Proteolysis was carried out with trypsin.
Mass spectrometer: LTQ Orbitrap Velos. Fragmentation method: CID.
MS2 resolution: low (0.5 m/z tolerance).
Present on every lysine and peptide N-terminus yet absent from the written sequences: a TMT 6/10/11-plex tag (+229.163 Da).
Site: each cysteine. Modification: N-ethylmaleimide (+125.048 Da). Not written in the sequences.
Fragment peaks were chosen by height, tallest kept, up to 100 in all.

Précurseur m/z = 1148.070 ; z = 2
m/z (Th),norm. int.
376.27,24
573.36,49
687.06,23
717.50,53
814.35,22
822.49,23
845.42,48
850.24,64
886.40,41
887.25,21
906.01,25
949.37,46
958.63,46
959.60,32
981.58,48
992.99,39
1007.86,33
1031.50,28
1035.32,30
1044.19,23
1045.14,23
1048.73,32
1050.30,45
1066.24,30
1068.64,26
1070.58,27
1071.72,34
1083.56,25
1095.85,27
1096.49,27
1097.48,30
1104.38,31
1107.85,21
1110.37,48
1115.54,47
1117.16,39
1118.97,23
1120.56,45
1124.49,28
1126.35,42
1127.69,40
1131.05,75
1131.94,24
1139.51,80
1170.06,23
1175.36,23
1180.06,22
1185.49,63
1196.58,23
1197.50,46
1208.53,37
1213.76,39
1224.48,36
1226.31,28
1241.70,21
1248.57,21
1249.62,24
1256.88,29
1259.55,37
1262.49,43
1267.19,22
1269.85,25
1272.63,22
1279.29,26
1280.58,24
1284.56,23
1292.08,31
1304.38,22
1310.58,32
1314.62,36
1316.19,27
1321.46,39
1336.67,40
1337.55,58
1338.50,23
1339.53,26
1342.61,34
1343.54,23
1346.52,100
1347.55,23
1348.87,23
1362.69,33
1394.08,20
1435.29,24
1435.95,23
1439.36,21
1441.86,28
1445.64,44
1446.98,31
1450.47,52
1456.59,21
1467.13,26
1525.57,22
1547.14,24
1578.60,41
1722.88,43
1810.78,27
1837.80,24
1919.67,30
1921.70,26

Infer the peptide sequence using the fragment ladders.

The precursor has m/z 1148.070 and charge 2+, which gives a neutral mass of 2294.125 Da.

y-ion series, C-terminus onward, starting at 19.018 (water plus a proton):
y1 376.27: +357.25 = K(+229.16)
y3 717.50: +341.23 = a gap that may be C(+125.05) + L/I (this step gives no order)
y4 845.42: +127.92 = Q
y5 958.63: +113.21 = L/I
y6 1071.72: +113.09 = L/I
y7 1185.49: +113.77 = N
y8 1314.62: +129.13 = E
y9 1445.64: +131.02 = M
y11 1722.88: +277.24 = a gap that may be N + Y (this step gives no order)
y12 1837.80: +114.92 = D
Taking the last y ion from MH+ leaves 457.33 = C(+125.05) with the terminal +229.16

From the N-terminus, the b series, with one proton (1.007) as its origin:
b2 573.36: +572.35 = a gap that may be C(+125.05) + D, after taking off the terminal +229.16 (this step gives no order)
b3 687.06: +113.70 = N
b4 850.24: +163.18 = Y
b5 981.58: +131.34 = M
b6 1110.37: +128.79 = E
b7 1224.48: +114.11 = N
b8 1337.55: +113.07 = L/I
b9 1450.47: +112.92 = L/I
b10 1578.60: +128.13 = Q
b12 1919.67: +341.07 = a gap that may be C(+125.05) + L/I (this step gives no order)
Remainder from the last b ion to MH+ minus water: 357.45 = K(+229.16)

Result: CDNYMENLLQ[341.07]K, incomplete where a mass is shown. Mass does not tell L from I, so L stands for either.

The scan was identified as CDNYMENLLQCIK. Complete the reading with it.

341.07: C(nem)I, 341.141 by calculation
The whole peptide comes to 2294.115 Da, against 2294.125 measured.

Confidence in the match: 0.99
Peaks accounted for: y1 at 376.27; b2 at 573.36; b3 at 687.06; y3 at 717.50; y4 at 845.42; b4 at 850.24; y5 at 958.63; y5 iso1 at 959.60; b5 at 981.58; y6 at 1071.72; b6 at 1110.37; y7 at 1185.49; b7 at 1224.48; y8 at 1314.62; b8 at 1337.55; b8 iso1 at 1338.50; y9 at 1445.64; b9 at 1450.47; b10 at 1578.60; y11 at 1722.88; y12 at 1837.80; b12 at 1919.67